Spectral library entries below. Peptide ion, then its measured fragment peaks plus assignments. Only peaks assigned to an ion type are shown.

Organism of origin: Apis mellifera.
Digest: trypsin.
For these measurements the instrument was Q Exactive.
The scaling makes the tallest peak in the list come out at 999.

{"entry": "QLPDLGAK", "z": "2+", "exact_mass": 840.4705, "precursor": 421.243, "MZ": [600.331,503.281,454.228,436.221,426.236,388.256,383.191,326.172,286.140,275.171,257.160,242.150,224.139,218.149,214.155,201.123,147.113,130.087,129.102], "intensity": [999,196,44,104,171,498,64,78,35,315,106,70,148,104,329,123,421,385,770], "annotation": ["y6","y5","b4","b4-H2O","a4","y4","int(PDLG)","int(LPD)","int(DLG)","y3","y3-H2O","b2","b2-H2O","y2","a2","y2-NH3","y1","y1-NH3","y1-H2O"]}
Certainty: 99%

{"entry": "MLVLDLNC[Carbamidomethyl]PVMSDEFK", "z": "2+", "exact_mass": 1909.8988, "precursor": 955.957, "MZ": [1567.690,1454.632,1339.585,1226.519,1112.467,1095.453,952.444,855.379,756.319,659.264,625.285,572.306,538.256,530.228,423.220,405.211,388.165,357.160,344.200,343.161,328.188,294.180,245.132,229.119,228.133,217.137,213.160,201.124,197.128,185.165,169.133,147.113,129.102,120.081], "intensity": [120,372,245,305,290,57,886,74,385,49,263,43,39,67,39,47,45,49,386,32,220,158,999,38,42,702,147,51,51,98,48,133,104,96], "annotation": ["y13","y12","y11","y10","y9","y9-NH3","y8","y7","y6","int(PVMSDE)","y5","b5","y4","int(PVMSD)","y3","y3-H2O","int(LNC[Carbamidomethyl])","int(C[Carbamidomethyl]PV)","b3","int(DLN)","int(VLD)","y2","b2","int(LD)","int(LN)","a2","int(LV)","int(LD-CO)","int(PV)","int(LV-CO)","int(PV-CO)","y1","y1-H2O","immonium F"]}
Certainty: 99%